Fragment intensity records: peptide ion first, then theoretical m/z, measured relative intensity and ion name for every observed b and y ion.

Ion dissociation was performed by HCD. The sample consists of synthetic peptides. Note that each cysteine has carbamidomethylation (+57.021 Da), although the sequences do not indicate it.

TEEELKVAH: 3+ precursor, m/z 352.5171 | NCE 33
156.077 100 y1
227.114 37 y2
227.642 2 y4 2+
231.098 25 b2
284.184 5 y5 2+
326.182 21 y3
348.706 1 y6 2+
360.140 1 b3
413.227 2 y7 2+
450.737 1 b8 2+
454.277 19 y4
477.748 1 y8 2+
567.361 7 y5
696.404 4 y6
825.446 1 y7

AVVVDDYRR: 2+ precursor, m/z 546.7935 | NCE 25
171.113 58 b2
175.119 68 y1
270.181 70 b3
305.159 100 y4 2+
362.672 10 y5 2+
369.250 15 b4
412.206 30 y6 2+
461.741 79 y7 2+
484.277 18 b5
494.283 66 y3
511.275 14 y8 2+
599.304 19 b6
609.310 44 y4
724.337 19 y5
823.406 32 y6
918.468 36 b8
922.474 18 y7

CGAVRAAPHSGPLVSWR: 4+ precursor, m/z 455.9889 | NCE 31
175.119 37 y1
343.674 7 b7 2+
361.198 9 y2
379.221 9 y6 2+
448.230 100 y3
460.730 8 b9 2+
532.756 27 b11 2+
547.299 62 y4
554.306 25 y16 3+
581.283 19 b12 2+
615.303 22 b6
637.825 9 b13 2+
660.383 25 y5
686.340 10 b7
757.436 26 y6
783.393 9 b8
901.489 25 y8
920.452 6 b9

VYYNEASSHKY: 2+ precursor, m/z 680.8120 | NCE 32
182.081 3 y1
263.139 100 b2
310.176 34 y2
346.672 1 y6 2+
411.193 1 y7 2+
426.202 8 b3
447.235 33 y3
468.215 12 y8 2+
526.228 1 b9 2+
534.267 18 y4
540.245 3 b4
549.746 34 y9 2+
621.299 34 y5
631.278 26 y10 2+
669.288 4 b5
692.336 46 y6
740.325 1 b6
821.379 31 y7
935.422 71 y8
1051.448 1 b9
1098.485 91 y9
1261.548 16 y10

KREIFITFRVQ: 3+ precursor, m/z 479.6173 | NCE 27
147.076 92 y1
246.145 3 y2
325.685 15 y5 2+
337.703 24 b5 2+
382.227 4 y6 2+
394.245 23 b6 2+
402.246 12 y3
444.769 8 b7 2+
527.330 8 b4
549.314 45 y4
596.353 4 b9 2+
645.888 20 b10 2+
650.362 100 y5
654.875 8 y10 2+
674.398 32 b5
763.446 13 y6
787.482 12 b6

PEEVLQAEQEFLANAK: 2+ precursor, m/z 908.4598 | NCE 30
147.113 8 y1
218.150 10 y2
227.103 43 b2
332.193 17 y3
356.145 100 b3
403.230 29 y4
455.214 78 b4
516.314 15 y5
568.298 29 b5
663.382 17 y6
696.356 18 b6
767.393 12 b7
792.425 11 y7
896.436 4 b8
920.484 17 y8
1024.495 3 b9
1049.526 28 y9
1120.563 58 y10
1153.537 6 b10
1248.622 46 y11
1300.606 3 b11
1361.706 44 y12
1460.774 13 y13
1484.727 3 b13
1589.817 7 y14

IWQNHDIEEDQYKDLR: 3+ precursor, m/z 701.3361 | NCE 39
175.119 63 y1
288.203 100 y2
300.171 9 b2
403.230 12 y3
531.325 7 y4
694.388 13 y5
794.358 6 b6
822.447 10 y6
937.474 12 y7
1066.516 4 y8
1195.559 6 y9
1308.643 7 y10
1423.670 7 y11

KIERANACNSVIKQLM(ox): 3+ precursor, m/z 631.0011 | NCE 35
166.053 100 y1
242.186 17 b2
264.169 2 b4 2+
279.137 23 y2
356.709 3 b6 2+
392.227 8 b7 2+
407.196 9 y3
472.243 8 b8 2+
529.264 12 b9 2+
535.291 25 y4
572.780 17 b10 2+
590.297 2 y10 2+
622.314 13 b11 2+
648.375 24 y5
678.856 5 b12 2+
712.410 6 b6
747.443 6 y6
783.447 9 b7
806.933 5 b14 2+
825.409 7 y14 2+
834.475 6 y7
863.475 2 b15 2+
881.951 5 y15 2+
943.478 4 b8
1144.553 3 b10
1243.621 4 b11

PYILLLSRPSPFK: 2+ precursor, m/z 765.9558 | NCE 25
147.113 19 y1
261.123 83 b2
374.207 76 b3
391.234 31 y3
487.292 72 b4
575.319 51 y5
600.376 57 b5
635.898 49 y11 2+
692.903 8 b12 2+
713.460 32 b6
717.429 28 y12 2+
731.420 28 y6
800.492 7 b7
818.452 89 y7
931.536 100 y8
956.593 55 b8
1044.620 80 y9
1140.678 24 b10
1157.704 65 y10
1270.788 21 y11
1384.799 15 b12

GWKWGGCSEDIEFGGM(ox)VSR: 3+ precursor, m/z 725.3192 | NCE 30
175.119 13 y1
244.108 18 b2
262.151 16 y2
283.142 2 y5 2+
311.652 4 y6 2+
361.219 8 y3
372.203 4 b3
385.187 14 y7 2+
508.255 4 y4
565.276 23 y5
582.232 10 b10 2+
615.304 3 b5
622.298 100 y6
769.366 82 y7
832.356 3 b7
898.409 58 y8
919.388 3 b8
965.925 3 y17 2+
1011.493 8 y9
1048.431 4 b9
1126.520 9 y10
1163.458 38 b10
1276.542 4 b11
1405.584 7 b12

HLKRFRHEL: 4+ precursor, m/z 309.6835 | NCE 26
132.102 43 y1
251.150 25 b2
325.863 83 b7 3+
366.889 20 y8 3+
368.877 100 b8 3+
419.762 71 b6 2+
488.291 18 b7 2+
493.288 57 y7 2+